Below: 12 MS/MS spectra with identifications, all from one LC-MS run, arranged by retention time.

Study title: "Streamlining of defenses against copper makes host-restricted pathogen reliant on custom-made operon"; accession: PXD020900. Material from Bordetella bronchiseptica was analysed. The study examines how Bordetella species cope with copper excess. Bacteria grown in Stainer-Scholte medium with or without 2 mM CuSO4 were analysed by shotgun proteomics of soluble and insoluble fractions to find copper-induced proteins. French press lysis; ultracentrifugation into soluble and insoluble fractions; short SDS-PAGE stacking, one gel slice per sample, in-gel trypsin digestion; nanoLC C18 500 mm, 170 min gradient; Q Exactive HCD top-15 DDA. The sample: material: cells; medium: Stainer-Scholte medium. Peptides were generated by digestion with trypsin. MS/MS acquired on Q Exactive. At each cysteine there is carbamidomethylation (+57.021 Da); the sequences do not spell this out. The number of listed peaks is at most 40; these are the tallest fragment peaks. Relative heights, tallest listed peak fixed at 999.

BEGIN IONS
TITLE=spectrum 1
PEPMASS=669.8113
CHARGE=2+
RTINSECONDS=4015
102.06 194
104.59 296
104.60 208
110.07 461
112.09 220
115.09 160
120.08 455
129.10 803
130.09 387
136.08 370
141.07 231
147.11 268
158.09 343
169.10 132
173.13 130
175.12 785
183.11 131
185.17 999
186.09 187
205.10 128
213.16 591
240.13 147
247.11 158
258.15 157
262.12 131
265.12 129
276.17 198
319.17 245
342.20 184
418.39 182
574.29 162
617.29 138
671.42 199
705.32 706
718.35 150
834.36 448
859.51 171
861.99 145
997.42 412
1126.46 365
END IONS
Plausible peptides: {"LVEYEGGGEETR": "99%"}
Precursor mass error: -1.4 ppm
Intensity explained: 49%
Bond coverage: 6 of 11
Protein: Molybdopterin oxidoreductase (L490_1927, A0ABR4RCN0)
Protein positions: 862-873
Peak labels:
* 102.06 = imm. E
* 112.09 = imm. R-NH3
* 136.08 = imm. Y
* 158.09 = y(1)-NH3
* 175.12 = y(1)
* 185.17 = a(2)
* 213.16 = b(2)
* 276.17 = y(2)
* 342.20 = b(3)
* 705.32 = y(7)
* 834.36 = y(8)
* 997.42 = y(9)
* 1126.46 = y(10)

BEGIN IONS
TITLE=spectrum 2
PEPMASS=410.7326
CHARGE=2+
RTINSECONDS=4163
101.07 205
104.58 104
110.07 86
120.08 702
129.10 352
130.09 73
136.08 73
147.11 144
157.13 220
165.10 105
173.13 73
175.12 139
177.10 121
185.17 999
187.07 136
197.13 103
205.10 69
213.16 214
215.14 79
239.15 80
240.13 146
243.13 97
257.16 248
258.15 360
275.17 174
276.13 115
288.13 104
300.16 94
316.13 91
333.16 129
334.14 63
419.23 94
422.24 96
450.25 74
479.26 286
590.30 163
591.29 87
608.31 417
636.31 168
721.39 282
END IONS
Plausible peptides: {"VLEGFQK": "99%"}
Precursor mass error: +1.9 ppm
Intensity explained: 79%
Bond coverage: 6 of 6
Protein: DNA-directed RNA polymerase subunit beta' (rpoC, Q7WRD8)
Protein positions: 223-229
Peak labels:
* 101.07 = imm. Q
* 120.08 = imm. F
* 129.10 = y(1)-H2O
* 130.09 = y(1)-NH3
* 147.11 = y(1)
* 177.10 = GF-CO internal
* 185.17 = a(2)
* 187.07 = EG internal
* 205.10 = GF internal
* 213.16 = b(2)
* 215.14 = LE-CO internal
* 240.13 = y(4)(2+)
* 243.13 = LE internal
* 257.16 = y(2)-H2O
* 258.15 = y(2)-NH3
* 275.17 = y(2)
* 276.13 = FQ internal
* 300.16 = LEG internal
* 316.13 = EGF-H2O internal
* 333.16 = GFQ internal
* 334.14 = EGF internal
* 422.24 = y(3)
* 479.26 = y(4)
* 590.30 = y(5)-H2O
* 608.31 = y(5)
* 721.39 = y(6)

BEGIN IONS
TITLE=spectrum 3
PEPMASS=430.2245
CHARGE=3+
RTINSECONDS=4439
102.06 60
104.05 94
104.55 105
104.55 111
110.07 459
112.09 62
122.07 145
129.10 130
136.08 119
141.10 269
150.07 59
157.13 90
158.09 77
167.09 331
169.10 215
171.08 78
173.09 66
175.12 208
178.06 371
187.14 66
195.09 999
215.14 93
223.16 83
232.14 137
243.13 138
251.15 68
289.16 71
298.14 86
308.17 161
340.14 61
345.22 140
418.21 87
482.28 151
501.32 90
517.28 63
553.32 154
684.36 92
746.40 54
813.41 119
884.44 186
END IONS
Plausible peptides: {"GHLPAEMAHLGR": "99%"}
Precursor mass error: +0.8 ppm
Intensity explained: 69%
Bond coverage: 10 of 11
Protein: Bifunctional protein PutA (L490_1821, A0ABR4RCS8)
Protein positions: 47-58
Peak labels:
* 102.06 = imm. E
* 104.05 = imm. M
* 110.07 = imm. H
* 112.09 = imm. R-NH3
* 141.10 = PA-CO internal
* 158.09 = y(1)-NH3
* 167.09 = a(2)
* 169.10 = PA internal
* 175.12 = y(1)
* 195.09 = b(2)
* 223.16 = HL-CO internal
* 232.14 = y(2)
* 251.15 = HL internal
* 298.14 = PAE internal
* 308.17 = b(3)
* 340.14 = MAH internal
* 345.22 = y(3)
* 482.28 = y(4)
* 553.32 = y(5)
* 684.36 = y(6)
* 813.41 = y(7)
* 884.44 = y(8)

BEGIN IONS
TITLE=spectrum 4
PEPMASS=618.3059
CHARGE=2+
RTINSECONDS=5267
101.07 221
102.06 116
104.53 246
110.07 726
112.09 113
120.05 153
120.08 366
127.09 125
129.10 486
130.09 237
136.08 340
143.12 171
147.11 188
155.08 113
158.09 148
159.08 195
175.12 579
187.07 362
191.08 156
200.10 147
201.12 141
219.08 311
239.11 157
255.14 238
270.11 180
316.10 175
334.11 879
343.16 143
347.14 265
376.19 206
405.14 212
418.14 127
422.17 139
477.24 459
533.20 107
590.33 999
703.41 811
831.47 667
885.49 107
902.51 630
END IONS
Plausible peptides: {"DAM(ox)AQILTNSR": "99%"}
Precursor mass error: -0.3 ppm
Intensity explained: 65%
Bond coverage: 8 of 10
Protein: Fumarate hydratase class I (L490_3902, A0ABR4RAP3)
Protein positions: 66-76
Peak labels:
* 101.07 = imm. Q
* 112.09 = imm. R-NH3
* 158.09 = y(1)-NH3
* 159.08 = a(2)
* 175.12 = y(1)
* 187.07 = b(2)
* 191.08 = AM(ox)-CO internal
* 200.10 = AQ internal
* 219.08 = AM(ox) internal
* 270.11 = b(3)-CH4SO
* 316.10 = b(3)-H2O
* 334.11 = b(3)
* 347.14 = M(ox)AQ internal
* 376.19 = y(3)
* 405.14 = b(4)
* 477.24 = y(4)
* 533.20 = b(5)
* 590.33 = y(5)
* 703.41 = y(6)
* 831.47 = y(7)
* 885.49 = y(8)-NH3
* 902.51 = y(8)

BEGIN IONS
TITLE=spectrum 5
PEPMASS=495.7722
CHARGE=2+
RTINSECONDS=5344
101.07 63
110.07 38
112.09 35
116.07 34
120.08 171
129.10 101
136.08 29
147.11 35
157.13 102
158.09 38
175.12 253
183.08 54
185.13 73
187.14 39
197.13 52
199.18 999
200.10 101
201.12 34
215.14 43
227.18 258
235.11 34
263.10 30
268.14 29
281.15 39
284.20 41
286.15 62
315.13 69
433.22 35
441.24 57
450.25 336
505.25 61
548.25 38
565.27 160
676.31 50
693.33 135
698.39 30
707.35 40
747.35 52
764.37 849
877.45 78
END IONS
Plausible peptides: {"LIAQDFQR": "99%"}
Precursor mass error: +0.4 ppm
Intensity explained: 82%
Bond coverage: 6 of 7
Protein: Glutamyl-tRNA(Gln) amidotransferase subunit A (gatA, Q7WEV1)
Protein positions: 404-411
Peak labels:
* 101.07 = imm. Q
* 112.09 = imm. R-NH3
* 120.08 = imm. F
* 157.13 = IA-CO internal
* 158.09 = y(1)-NH3
* 175.12 = y(1)
* 185.13 = IA internal
* 199.18 = a(2)
* 200.10 = AQ internal
* 227.18 = b(2)
* 235.11 = DF-CO internal
* 263.10 = DF internal
* 286.15 = y(2)-NH3
* 315.13 = AQD internal
* 433.22 = y(3)-NH3
* 450.25 = y(3)
* 548.25 = y(4)-NH3
* 565.27 = y(4)
* 693.33 = y(5)
* 764.37 = y(6)
* 877.45 = y(7)

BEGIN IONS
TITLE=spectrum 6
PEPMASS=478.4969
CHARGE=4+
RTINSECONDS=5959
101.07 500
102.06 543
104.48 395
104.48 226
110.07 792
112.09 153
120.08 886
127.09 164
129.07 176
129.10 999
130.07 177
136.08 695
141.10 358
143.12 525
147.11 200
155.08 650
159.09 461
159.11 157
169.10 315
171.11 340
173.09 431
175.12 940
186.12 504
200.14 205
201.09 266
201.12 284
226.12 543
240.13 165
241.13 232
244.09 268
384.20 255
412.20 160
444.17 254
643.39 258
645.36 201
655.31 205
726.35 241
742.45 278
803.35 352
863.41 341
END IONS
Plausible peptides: {"VAPGAWPAAVQHAHEVDR": "90%"}
Precursor mass error: +2.0 ppm
Intensity explained: 39%
Bond coverage: 5 of 17
Protein: DNA polymerase III subunit delta (holA, A0ABR4R9C9)
Protein positions: 302-319
Peak labels:
* 101.07 = imm. Q
* 102.06 = imm. E
* 110.07 = imm. H
* 112.09 = imm. R-NH3
* 143.12 = a(2)
* 159.09 = imm. W
* 171.11 = b(2)
* 175.12 = y(1)
* 226.12 = APG internal
* 240.13 = PAA internal
* 412.20 = PGAW internal
* 655.31 = y(5)
* 726.35 = y(6)
* 863.41 = y(7)

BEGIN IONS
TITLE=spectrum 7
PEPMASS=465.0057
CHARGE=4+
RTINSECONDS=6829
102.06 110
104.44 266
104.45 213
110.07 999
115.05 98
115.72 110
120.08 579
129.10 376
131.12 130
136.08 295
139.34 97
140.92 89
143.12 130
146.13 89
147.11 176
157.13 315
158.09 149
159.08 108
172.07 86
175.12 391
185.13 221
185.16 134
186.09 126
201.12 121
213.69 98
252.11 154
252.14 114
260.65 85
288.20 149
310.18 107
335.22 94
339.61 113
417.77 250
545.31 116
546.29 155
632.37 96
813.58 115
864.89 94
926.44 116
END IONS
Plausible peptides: {"IALVHNGIIENHEELR": "90%"}
Precursor mass error: +1.7 ppm
Intensity explained: 36%
Bond coverage: 5 of 15
Protein: Glutamine--fructose-6-phosphate aminotransferase [isomerizing] (glmS, Q7WE36)
Protein positions: 99-114
Peak labels:
* 102.06 = imm. E
* 110.07 = imm. H
* 157.13 = a(2)
* 158.09 = y(1)-NH3
* 175.12 = y(1)
* 185.13 = b(2)
* 288.20 = y(2)
* 546.29 = y(4)
* 926.44 = y(7)

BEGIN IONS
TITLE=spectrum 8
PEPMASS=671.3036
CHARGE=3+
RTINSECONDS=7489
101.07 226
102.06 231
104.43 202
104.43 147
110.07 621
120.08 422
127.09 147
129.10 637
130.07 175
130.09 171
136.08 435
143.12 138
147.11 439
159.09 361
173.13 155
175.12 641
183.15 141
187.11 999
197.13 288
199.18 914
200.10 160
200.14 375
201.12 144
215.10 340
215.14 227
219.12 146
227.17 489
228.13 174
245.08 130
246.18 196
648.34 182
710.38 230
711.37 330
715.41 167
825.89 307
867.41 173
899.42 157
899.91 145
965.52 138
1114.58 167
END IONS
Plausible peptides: {"DVM(ox)GTEDEVRTDTWVSR": "90%"}
Precursor mass error: -3.1 ppm
Intensity explained: 26%
Bond coverage: 4 of 16
Protein: L-ectoine synthase (ectC, Q7WHI9)
Protein positions: 8-24
Peak labels:
* 102.06 = imm. E
* 159.09 = imm. W
* 175.12 = y(1)
* 187.11 = a(2)
* 215.10 = b(2)
* 648.34 = y(5)
* 825.89 = y(14)(2+)

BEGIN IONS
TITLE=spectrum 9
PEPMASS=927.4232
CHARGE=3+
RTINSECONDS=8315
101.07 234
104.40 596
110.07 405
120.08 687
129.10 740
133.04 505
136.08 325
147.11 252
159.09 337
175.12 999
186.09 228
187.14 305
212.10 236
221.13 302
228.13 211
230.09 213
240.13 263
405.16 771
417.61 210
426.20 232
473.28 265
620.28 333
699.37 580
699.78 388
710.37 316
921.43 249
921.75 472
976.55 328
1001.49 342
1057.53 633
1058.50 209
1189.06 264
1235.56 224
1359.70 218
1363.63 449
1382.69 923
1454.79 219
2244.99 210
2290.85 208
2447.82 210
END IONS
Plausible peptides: {"CPFCDVGHGRPDPLDTQEPENLAR": "90%"}
Precursor mass error: +1.3 ppm
Intensity explained: 51%
Bond coverage: 7 of 23
Protein: Lipoyl synthase (lipA, Q7WR00)
Protein positions: 110-133
Peak labels:
* 101.07 = imm. Q
* 110.07 = imm. H
* 120.08 = imm. F
* 133.04 = a(1)
* 175.12 = y(1)
* 228.13 = NL internal
* 230.09 = a(2)
* 405.16 = b(3)
* 473.28 = y(4)
* 699.37 = y(6)
* 699.78 = b(12)(2+)
* 921.75 = prec-NH3(3+)
* 1001.49 = y(18)(2+)
* 1057.53 = y(9)
* 1382.69 = y(12)

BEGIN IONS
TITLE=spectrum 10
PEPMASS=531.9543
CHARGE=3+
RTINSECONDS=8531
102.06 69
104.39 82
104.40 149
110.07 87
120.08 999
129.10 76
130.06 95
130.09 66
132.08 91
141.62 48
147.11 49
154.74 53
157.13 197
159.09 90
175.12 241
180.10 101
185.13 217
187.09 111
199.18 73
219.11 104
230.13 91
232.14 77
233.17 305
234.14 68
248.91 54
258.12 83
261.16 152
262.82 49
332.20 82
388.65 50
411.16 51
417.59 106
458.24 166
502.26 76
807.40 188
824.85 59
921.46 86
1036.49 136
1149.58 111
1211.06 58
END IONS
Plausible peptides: {"LAFLLDSSESEVRK": "90%"}
Precursor mass error: +0.1 ppm
Intensity explained: 41%
Bond coverage: 6 of 13
Protein: Carbamoyl phosphate synthase large chain (carB, A0ABR4R870)
Protein positions: 504-517
Peak labels:
* 102.06 = imm. E
* 120.08 = imm. F
* 129.10 = y(1)-H2O
* 130.09 = y(1)-NH3
* 147.11 = y(1)
* 157.13 = a(2)
* 185.13 = b(2)
* 332.20 = b(3)
* 921.46 = y(8)
* 1036.49 = y(9)
* 1149.58 = y(10)

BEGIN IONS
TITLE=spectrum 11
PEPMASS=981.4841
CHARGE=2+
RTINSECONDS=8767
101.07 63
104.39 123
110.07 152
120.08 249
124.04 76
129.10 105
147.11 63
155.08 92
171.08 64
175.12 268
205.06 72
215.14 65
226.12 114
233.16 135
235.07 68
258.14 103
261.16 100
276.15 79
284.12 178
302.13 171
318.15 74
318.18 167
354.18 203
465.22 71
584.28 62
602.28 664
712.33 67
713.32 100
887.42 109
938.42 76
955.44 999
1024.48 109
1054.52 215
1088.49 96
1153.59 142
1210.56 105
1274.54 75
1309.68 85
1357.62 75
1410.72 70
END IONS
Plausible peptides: {"FLGM(ox)STGVVVPQQPNDEK": "99%"}
Precursor mass error: -1.4 ppm
Intensity explained: 67%
Bond coverage: 11 of 17
Protein: Protein translocase subunit SecA (secA, Q7WFT1)
Protein positions: 148-165
Peak labels:
* 101.07 = imm. Q
* 120.08 = imm. F
* 129.10 = y(1)-H2O
* 147.11 = y(1)
* 205.06 = GM(ox) internal
* 226.12 = PQ internal
* 233.16 = a(2)
* 235.07 = M(ox)S internal
* 258.14 = y(2)-H2O
* 261.16 = b(2)
* 276.15 = y(2)
* 318.15 = LGM(ox) internal
* 318.18 = b(3)
* 354.18 = PQQ internal
* 465.22 = b(4)
* 602.28 = y(5)
* 712.33 = y(6)-H2O
* 938.42 = y(8)-NH3
* 955.44 = y(8)
* 1054.52 = y(9)
* 1153.59 = y(10)
* 1309.68 = y(12)
* 1410.72 = y(13)

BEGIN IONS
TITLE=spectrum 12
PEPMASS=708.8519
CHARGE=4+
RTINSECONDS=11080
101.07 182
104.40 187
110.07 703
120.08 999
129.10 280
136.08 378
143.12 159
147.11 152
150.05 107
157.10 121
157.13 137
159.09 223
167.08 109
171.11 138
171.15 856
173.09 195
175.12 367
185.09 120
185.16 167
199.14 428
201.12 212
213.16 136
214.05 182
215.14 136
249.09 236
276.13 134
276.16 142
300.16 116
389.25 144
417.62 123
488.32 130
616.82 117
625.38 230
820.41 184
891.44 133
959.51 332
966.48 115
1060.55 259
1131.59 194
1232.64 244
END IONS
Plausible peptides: {"VVTM(ox)EEAAAHADIFVTATGNYHVITR": "90%"}
Precursor mass error: -4.5 ppm
Intensity explained: 71%
Bond coverage: 10 of 25
Protein: Adenosylhomocysteinase (ahcY, Q7WQX5)
Protein positions: 300-325
Peak labels:
* 110.07 = imm. H
* 120.08 = imm. F
* 136.08 = imm. Y
* 171.15 = a(2)
* 173.09 = TA internal
* 175.12 = y(1)
* 185.16 = VI-CO internal
* 199.14 = b(2)
* 201.12 = VT internal
* 213.16 = VI internal
* 215.14 = IT internal
* 249.09 = TM(ox) internal
* 276.16 = y(2)
* 300.16 = ADI internal
* 389.25 = y(3)
* 488.32 = y(4)
* 616.82 = y(11)(2+)
* 625.38 = y(5)
* 959.51 = y(8)
* 1060.55 = y(9)
* 1131.59 = y(10)
* 1232.64 = y(11)